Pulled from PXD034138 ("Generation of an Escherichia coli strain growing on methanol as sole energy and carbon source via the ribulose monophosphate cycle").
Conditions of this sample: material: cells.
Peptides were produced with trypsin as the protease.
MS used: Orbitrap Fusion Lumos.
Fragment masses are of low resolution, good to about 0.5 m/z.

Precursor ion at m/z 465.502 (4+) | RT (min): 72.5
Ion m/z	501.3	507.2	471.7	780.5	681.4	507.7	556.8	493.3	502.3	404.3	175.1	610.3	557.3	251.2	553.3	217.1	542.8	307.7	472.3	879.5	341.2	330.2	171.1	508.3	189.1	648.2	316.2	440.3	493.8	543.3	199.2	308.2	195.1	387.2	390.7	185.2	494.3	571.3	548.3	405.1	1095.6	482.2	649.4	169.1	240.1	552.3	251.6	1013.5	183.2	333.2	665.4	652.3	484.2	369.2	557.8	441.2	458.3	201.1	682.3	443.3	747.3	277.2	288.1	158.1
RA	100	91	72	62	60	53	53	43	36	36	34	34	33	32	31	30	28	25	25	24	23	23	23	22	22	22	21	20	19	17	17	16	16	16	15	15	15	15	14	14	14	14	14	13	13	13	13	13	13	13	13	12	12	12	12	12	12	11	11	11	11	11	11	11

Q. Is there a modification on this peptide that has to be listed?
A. No, none.

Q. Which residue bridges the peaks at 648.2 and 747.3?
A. The separation is 99.1, consistent with valine (V) at residue mass 99.1.

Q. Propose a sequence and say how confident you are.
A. RRGEDISAGAVVFPAGTR - 0.99

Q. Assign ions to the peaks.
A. y5 (501.3), b10^2 (507.2), b9^2 (471.7), b11^2 (556.8), y5 13C (502.3), y4 (404.3), y1 (175.1), y5^2 (251.2), b5^2 (307.7), y6 (648.2), y3-NH3 (316.2), y4-NH3 (387.2), y4 13C (405.1), b4-NH3 (482.2), b10 (1013.5), y3 (333.2), y5-NH3 (484.2), b8^2 (443.3), y7 (747.3)

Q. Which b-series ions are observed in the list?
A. b5, b8, b9, b10 and b11.

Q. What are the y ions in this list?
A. y1, y3, y4, y5, y6 and y7.

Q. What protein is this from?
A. Molybdopterin molybdenumtransferase (moeA, P12281), residues 138 to 155.

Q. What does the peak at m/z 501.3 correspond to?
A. Assignment for m/z 501.3: y5, i.e. the last 5 residues (PAGTR), charge 1+.